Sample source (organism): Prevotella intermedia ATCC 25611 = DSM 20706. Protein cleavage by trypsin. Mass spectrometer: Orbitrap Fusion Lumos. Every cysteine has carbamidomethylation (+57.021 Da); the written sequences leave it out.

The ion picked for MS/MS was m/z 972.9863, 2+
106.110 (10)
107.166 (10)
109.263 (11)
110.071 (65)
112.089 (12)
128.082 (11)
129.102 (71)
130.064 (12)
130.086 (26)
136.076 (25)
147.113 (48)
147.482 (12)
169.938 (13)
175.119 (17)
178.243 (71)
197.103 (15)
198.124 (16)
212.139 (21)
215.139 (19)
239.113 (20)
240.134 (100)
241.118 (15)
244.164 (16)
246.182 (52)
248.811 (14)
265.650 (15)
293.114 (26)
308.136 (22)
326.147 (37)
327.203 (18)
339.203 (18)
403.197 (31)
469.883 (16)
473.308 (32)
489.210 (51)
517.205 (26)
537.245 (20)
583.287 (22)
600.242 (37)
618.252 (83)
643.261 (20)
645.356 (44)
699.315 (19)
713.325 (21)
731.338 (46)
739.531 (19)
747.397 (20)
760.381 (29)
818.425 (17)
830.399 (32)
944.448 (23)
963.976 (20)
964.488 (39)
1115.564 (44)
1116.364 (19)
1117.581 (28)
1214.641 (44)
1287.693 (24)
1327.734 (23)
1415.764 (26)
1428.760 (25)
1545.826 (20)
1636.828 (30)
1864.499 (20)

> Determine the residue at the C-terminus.
The residue is lysine (K).

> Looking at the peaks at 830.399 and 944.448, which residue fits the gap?
Taking the difference yields 114.049, in agreement with asparagine (N), residue mass 114.043.

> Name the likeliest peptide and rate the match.
#1 YESHTIVNLQDGDNIVK: 99%

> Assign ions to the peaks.
ion	m/z
y1	147.113
y2	246.182
y4	473.308
y6	645.356
y7	760.381
y10	1115.564
y11	1214.641
y12	1327.734
y13	1428.760
b2	293.114
b4	517.205
b5	618.252
b6	731.338
b7	830.399
b8	944.448
y1-H2O	129.102
y1-NH3	130.086
y15-NH3++	818.425
b5-H2O	600.242
b6-H2O	713.325
a4	489.210
precursor-H2O++	963.976
precursor-NH3++	964.488
int. TI	215.139
int. HT	239.113
int. SHT-H2O	308.136
int. SHT	326.147
int. IVN	327.203
immonium H	110.071
immonium Y	136.076

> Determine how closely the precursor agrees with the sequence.
That is an error of -0.4 ppm, since the calculated m/z is 972.9867.

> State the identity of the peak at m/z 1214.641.
The ion observed at m/z 1214.641 is y11. It represents the last 11 residues (VNLQDGDNIVK), charge 1+.

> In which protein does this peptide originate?
Uncharacterized protein (CTM46_02940, A0A2D3LIZ0), residues 139 to 155 (not unique: other genes encoding it, 13).

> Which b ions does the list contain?
b2, b4, b5, b6, b7 and b8.